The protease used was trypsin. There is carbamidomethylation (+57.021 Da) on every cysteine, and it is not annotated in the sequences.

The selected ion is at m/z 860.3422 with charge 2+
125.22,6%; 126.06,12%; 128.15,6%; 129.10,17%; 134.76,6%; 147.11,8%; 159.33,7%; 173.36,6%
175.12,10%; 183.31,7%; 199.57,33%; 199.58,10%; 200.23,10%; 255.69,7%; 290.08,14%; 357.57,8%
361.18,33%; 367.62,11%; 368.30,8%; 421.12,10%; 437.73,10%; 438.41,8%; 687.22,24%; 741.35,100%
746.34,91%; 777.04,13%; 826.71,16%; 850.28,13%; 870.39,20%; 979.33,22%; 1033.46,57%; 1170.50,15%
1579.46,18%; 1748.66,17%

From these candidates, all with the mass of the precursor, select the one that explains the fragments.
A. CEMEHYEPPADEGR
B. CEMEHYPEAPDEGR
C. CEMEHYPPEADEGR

A

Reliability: high, 99%
Labelled peaks: y1 +R at 175.12 | y3 +EG at 361.18 | y7 at 741.35 | y8 +E at 870.39 | y9 +Y at 1033.46 | y10 +H at 1170.50 | b2 +CE at 290.08 | b3 +M at 421.12 | b5 +EH at 687.22 | b6 +Y at 850.28 | b7 +E at 979.33